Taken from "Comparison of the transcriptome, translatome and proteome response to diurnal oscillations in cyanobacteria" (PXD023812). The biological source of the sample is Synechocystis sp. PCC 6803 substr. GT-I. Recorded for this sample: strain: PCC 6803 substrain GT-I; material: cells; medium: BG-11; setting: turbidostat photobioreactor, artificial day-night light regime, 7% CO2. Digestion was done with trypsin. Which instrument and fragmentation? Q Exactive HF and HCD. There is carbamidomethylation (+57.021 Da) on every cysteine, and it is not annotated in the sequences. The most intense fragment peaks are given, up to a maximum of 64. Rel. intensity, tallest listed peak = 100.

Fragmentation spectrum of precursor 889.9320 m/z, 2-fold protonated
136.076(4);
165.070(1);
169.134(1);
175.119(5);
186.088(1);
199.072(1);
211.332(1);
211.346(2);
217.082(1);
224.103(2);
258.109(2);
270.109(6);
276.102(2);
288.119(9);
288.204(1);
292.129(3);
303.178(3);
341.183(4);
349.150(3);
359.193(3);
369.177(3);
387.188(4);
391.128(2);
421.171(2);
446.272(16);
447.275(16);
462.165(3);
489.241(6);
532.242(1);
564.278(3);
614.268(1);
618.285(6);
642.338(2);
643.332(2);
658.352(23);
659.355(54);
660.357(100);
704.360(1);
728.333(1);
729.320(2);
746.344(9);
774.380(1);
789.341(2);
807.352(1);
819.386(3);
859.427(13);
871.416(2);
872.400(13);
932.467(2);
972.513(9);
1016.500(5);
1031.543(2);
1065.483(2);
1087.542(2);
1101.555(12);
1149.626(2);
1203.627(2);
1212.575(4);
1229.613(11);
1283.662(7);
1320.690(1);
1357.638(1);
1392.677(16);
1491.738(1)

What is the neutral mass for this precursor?
It comes to 1777.849 Da, via (m/z − 1.00728) × 2.

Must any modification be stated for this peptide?
Modifications to report: none.

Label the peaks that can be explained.
175.119 (y1+ +R), 303.178 (y2+ +Q), 489.241 (y4+ +GE), 618.285 (y5+ +E), 746.344 (y6+ +Q), 859.427 (y7+ +L), 972.513 (y8+ +I), 1101.555 (y9+ +E), 1229.613 (y10+ +Q), 1392.677 (y11+ +Y), 1491.738 (y12+ +V), 217.082 (b2+ +ES), 288.119 (b3+ +A), 387.188 (b4+ +V), 807.352 (b7+ +YQE), 728.333 (y6-H2O+), 729.320 (y6-NH3+), 199.072 (b2-H2O+), 270.109 (b3-H2O+), 369.177 (b4-H2O+), 532.242 (b5-H2O+), 789.341 (b7-H2O+), 1016.500 (b9-NH3+), 359.193 (a4+), 421.171 (internal YQE), 136.076 (imm(Y))

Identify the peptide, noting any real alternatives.
ESAVYQEILQEGEQR 99%